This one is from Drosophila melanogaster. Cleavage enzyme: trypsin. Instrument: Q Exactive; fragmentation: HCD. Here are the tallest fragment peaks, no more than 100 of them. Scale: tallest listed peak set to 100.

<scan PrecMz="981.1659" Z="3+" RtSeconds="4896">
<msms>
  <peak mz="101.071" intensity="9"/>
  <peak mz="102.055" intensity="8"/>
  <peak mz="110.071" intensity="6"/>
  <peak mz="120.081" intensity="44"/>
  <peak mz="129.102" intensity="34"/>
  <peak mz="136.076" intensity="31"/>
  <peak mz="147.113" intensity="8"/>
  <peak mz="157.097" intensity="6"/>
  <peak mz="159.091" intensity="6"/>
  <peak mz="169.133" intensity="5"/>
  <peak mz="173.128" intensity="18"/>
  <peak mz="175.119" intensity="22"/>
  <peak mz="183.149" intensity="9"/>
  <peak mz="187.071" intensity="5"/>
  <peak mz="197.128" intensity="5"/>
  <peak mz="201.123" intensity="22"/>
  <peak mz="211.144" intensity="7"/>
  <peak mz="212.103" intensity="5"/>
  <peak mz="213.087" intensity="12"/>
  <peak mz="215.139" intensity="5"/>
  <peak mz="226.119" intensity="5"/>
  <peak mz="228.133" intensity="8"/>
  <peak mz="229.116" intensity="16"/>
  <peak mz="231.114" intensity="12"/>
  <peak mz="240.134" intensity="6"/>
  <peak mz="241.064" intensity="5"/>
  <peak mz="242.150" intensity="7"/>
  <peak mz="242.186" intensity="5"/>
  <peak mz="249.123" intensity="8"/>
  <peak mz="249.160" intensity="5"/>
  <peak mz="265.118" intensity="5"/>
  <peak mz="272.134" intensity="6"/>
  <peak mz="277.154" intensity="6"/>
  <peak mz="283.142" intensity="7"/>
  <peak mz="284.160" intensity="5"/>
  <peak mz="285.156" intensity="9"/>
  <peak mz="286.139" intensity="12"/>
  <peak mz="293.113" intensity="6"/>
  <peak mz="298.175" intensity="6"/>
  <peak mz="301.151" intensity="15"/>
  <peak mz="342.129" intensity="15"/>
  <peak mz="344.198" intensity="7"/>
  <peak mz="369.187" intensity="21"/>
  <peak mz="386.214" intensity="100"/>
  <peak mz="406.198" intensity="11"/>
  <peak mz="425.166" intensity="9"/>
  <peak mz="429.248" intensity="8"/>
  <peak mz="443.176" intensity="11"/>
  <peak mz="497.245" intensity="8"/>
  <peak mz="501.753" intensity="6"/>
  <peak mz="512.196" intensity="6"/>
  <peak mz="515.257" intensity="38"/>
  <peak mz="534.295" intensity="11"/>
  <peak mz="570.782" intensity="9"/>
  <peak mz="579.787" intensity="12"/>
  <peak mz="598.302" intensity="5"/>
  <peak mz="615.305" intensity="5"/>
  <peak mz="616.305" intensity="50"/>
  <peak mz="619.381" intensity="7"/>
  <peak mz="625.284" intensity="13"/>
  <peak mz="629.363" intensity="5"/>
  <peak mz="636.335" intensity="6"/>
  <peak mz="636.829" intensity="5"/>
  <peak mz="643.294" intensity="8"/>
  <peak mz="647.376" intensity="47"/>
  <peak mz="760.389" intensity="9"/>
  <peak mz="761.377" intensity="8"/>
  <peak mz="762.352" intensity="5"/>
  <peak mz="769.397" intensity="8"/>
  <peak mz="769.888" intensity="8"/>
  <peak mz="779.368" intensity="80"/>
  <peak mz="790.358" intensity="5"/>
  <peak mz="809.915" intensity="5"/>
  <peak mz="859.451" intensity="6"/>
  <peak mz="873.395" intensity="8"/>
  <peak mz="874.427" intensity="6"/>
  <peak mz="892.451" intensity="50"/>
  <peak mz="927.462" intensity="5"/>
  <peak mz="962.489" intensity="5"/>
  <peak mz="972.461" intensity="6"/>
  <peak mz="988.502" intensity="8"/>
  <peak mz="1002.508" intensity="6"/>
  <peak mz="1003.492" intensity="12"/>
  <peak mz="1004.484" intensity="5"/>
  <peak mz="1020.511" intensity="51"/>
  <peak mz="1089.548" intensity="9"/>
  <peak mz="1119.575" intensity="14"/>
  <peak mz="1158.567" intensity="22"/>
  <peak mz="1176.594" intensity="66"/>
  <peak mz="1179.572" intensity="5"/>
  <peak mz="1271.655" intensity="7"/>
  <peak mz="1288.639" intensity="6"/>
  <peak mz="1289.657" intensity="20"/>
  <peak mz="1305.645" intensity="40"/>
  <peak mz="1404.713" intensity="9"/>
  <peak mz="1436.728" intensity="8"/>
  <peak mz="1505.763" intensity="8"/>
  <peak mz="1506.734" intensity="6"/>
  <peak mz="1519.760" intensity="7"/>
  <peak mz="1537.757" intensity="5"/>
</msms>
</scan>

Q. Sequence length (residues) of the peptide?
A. The peptide is 25 residues long.

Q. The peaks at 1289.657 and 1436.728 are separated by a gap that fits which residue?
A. The distance between the peaks is 147.071, which fits the residue mass of phenylalanine (F), 147.068.

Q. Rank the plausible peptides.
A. KLYELPDETSIFTVEGVQLYTEPNR (prob. 0.99)

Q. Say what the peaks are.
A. y1 = 175.119, y3 = 386.214, y4 = 515.257, y5 = 616.305, y6 = 779.368, y7 = 892.451, y8 = 1020.511, y9 = 1119.575, y11 = 1305.645, y12 = 1404.713, y13 = 1505.763, b2 = 242.186, b4 = 534.295, b5 = 647.376, b7 = 859.451, b8 = 988.502, b9 = 1089.548, b11 = 1289.657, b12 = 1436.728, b13++ = 769.397, y2-NH3 = 272.134, y3-NH3 = 369.187, y4-H2O = 497.245, y8-H2O = 1002.508, y8-NH3 = 1003.492, y8-H2O++ = 501.753, b5-H2O = 629.363, b10-H2O = 1158.567, b10-H2O++ = 579.787, b11-H2O = 1271.655, b11-H2O++ = 636.335, b13-H2O = 1519.760, b13-H2O++ = 760.389, b14-H2O++ = 809.915, a5 = 619.381, int. GV-CO = 129.102, int. GV = 157.097, int. SI-CO = 173.128, int. LP-CO = 183.149, int. EG = 187.071, int. SI = 201.123, int. LP = 211.144, int. PN = 212.103, int. PD = 213.087, int. VQ = 228.133, int. VE = 229.116, int. FT-H2O = 231.114, int. QL = 242.150, int. FT = 249.123, int. LY-CO = 249.160, int. YT = 265.118, int. LY = 277.154, int. GVQ = 285.156, int. VEG = 286.139, int. YE = 293.113, int. PDE = 342.129, int. LYE = 406.198, int. PDET = 443.176, int. PDETSI = 643.294, Q immonium = 101.071, E immonium = 102.055, F immonium = 120.081, Y immonium = 136.076